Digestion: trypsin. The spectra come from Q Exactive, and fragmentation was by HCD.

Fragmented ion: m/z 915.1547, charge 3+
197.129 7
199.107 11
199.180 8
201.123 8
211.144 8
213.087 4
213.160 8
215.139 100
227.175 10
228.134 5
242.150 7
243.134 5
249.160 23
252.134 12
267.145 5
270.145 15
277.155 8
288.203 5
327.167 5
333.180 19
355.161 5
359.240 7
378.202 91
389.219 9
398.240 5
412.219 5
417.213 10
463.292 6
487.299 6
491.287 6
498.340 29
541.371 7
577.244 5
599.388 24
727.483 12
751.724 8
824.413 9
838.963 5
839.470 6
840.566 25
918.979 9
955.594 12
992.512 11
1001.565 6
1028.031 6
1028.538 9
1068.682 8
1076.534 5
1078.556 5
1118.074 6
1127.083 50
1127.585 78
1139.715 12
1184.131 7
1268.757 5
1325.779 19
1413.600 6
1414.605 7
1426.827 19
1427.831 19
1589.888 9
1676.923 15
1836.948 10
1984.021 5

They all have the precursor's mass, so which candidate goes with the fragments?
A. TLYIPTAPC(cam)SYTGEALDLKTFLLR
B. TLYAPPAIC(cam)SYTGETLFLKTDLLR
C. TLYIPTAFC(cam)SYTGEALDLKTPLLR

Which one? C, TLYIPTAFC(cam)SYTGEALDLKTPLLR. Compare the matched b and y ions: 9 for A, 3 for B and 24 for C.

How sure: 99%
Annotated peaks: 197.129 -> b2-H2O, 199.107 -> internal-PT, 199.180 -> internal-LL-CO, 211.144 -> internal-IP, 215.139 -> b2, 227.175 -> internal-LL, 249.160 -> internal-LY-CO, 252.134 -> internal-PTA-H2O, 270.145 -> internal-PTA, 277.155 -> internal-LY, 288.203 -> y2, 378.202 -> b3, 417.213 -> internal-PTAF, 463.292 -> a4, 491.287 -> b4, 498.340 -> y4, 577.244 -> internal-PTAFC(cam), 599.388 -> y5, 727.483 -> y6, 838.963 -> y15 2+, 839.470 -> y15 2+ 13C, 840.566 -> y7, 918.979 -> y16 2+, 955.594 -> y8, 992.512 -> y17 2+, 1028.031 -> y18 2+, 1028.538 -> y18 2+ 13C, 1068.682 -> y9, 1078.556 -> y19 2+, 1118.074 -> y20-H2O 2+, 1127.083 -> y20 2+, 1127.585 -> y20 2+ 13C, 1139.715 -> y10, 1268.757 -> y11, 1325.779 -> y12, 1426.827 -> y13, 1427.831 -> y13 13C, 1589.888 -> y14, 1676.923 -> y15, 1836.948 -> y16, 1984.021 -> y17